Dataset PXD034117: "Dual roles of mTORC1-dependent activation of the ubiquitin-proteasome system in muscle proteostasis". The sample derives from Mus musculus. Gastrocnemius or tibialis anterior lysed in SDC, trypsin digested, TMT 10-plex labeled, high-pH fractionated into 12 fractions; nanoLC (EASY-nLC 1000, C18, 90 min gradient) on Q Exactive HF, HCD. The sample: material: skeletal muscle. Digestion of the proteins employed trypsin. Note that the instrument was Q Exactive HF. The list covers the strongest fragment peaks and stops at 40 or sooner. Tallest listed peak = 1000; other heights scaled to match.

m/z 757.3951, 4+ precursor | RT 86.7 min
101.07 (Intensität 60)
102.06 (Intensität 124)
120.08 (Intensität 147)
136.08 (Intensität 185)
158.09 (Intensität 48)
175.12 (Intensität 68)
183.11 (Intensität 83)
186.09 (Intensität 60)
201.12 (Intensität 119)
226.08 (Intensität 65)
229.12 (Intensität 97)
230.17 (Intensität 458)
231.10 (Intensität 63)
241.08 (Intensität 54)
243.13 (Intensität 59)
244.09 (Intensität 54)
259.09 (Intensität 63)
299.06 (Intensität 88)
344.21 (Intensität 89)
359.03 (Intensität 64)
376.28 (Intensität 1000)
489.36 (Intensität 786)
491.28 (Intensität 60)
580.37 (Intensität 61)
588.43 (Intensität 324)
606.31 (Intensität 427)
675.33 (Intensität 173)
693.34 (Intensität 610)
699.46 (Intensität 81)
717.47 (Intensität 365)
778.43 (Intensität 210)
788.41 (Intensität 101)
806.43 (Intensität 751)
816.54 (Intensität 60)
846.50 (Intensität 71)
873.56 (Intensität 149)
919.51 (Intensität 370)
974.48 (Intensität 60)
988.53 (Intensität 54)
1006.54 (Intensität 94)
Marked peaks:
y1+	376.28
y2+	489.36
y3+	588.43
y4+	717.47
y5+	816.54
y6+	873.56
b1+	344.21
b2+	491.28
b3+	606.31
b4+	693.34
b5+	806.43
b6+	919.51
b7+	1006.54
y4-H2O+	699.46
b4-H2O+	675.33
b5-H2O+	788.41
b7-H2O+	988.53
a5+	778.43
internal NA-CO	158.09
internal SL-H2O	183.11
internal NA	186.09
internal SL	201.12
internal EN-H2O	226.08
internal VE	229.12
internal TE	231.10
internal EE-H2O	241.08
internal EL	243.13
internal EN	244.09
internal EE	259.09
immonium E	102.06
immonium F	120.08
tag ion	230.17
Match: [TMT6plex]-NFDSLISSNC[Carbamidomethyl]TEELENAGVEVLK[TMT6plex]
Confidence in the match: near certain
Could also be: none close
Molecular formula: C124[13C]8H214N30[15N]2O46S; Share of listed intensity explained: 92%; Backbone bonds with an ion: 13 of 22; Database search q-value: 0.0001; Protein: Glutathione reductase, mitochondrial (Gsr, P47791); Residues: 247-269; Organism: Mus musculus; Precursor neutral mass: 3025.551 Da